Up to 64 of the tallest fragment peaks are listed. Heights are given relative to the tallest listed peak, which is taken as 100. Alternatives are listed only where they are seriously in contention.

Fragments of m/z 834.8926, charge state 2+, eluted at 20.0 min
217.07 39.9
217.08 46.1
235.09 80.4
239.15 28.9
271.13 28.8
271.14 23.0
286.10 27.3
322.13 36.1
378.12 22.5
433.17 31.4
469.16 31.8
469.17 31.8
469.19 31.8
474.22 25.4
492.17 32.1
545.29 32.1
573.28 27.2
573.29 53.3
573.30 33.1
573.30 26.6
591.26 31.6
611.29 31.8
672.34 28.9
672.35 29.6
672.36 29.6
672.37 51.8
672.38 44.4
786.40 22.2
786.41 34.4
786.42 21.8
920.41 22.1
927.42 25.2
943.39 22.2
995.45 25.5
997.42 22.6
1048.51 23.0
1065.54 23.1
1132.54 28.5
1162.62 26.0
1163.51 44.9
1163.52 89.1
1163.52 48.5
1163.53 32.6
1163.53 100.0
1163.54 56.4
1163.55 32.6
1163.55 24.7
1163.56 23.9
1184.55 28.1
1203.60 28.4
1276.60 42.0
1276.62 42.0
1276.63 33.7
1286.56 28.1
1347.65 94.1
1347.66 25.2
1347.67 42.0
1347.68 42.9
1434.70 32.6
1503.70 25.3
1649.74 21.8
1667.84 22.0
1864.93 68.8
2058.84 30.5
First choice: KETDVVNFDDIASSE
Match confidence: 0.99
Modified residues: none
Chemical formula: C70H109N17O30
Precursor error: +10.8 ppm
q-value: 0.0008
Source protein: CD2-associated protein (CD2AP, Q9Y5K6)
Protein positions: 470-484
Neutral mass: 1667.771 Da
Annotation: y2-H2O at 217.08; y2 at 235.09; y3 at 322.13; b4 at 474.22; internal NFDD at 492.17; a5 at 545.29; b5 at 573.29; b6 at 672.36; b7 at 786.40; y9 at 997.42; b9 at 1048.51; b10 at 1163.52; b11 at 1276.60; b12 at 1347.65; b13 at 1434.70; b14-H2O at 1503.70

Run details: Source organism: Homo sapiens. Sample conditions: run type: fraction series; strain: IHW09061; material: HLA-homozygous B lymphoblastoid cells; medium: RPMI with 15% fetal bovine serum and sodium pyruvate; extract: HLA-DQ-bound peptides (SPVL3 antibody affinity eluate); fraction: RP-HPLC fraction 21. Which protease was used? None; the peptides were measured undigested. The measurements were made on TripleTOF 5600.